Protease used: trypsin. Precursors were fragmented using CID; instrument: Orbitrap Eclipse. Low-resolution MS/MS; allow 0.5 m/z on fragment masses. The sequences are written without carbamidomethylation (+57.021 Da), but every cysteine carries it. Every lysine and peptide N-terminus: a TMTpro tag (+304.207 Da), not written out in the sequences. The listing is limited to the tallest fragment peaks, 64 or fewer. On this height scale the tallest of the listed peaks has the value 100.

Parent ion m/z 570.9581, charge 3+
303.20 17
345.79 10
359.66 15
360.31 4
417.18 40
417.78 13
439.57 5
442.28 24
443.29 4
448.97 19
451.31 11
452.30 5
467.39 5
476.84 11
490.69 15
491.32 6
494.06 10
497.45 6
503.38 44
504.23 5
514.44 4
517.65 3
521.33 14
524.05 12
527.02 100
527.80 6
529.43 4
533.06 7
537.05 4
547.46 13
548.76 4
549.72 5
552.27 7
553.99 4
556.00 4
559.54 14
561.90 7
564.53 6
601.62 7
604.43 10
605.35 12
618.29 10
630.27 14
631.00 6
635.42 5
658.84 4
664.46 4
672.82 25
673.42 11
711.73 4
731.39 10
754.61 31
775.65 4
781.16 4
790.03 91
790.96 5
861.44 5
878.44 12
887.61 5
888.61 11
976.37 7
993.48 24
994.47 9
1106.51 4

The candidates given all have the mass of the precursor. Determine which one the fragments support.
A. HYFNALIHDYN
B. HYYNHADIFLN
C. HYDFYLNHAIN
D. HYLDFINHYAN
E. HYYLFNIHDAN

D.

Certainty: confident
Assignments: 303.20 b2^2; 359.66 b3^2; 417.18 b4^2; 442.28 b1; 443.29 b1 13C; 448.97 b8^3; 490.69 b5^2; 503.38 b9^3; 527.02 b10^3; 547.46 b6^2; 553.99 y9^2; 604.43 b7^2; 605.35 b2; 618.29 y5; 635.42 y10^2; 672.82 b8^2; 731.39 y6; 754.61 b9^2; 790.03 b10^2; 861.44 y7-NH3; 878.44 y7; 993.48 y8; 994.47 y8 13C; 1106.51 y9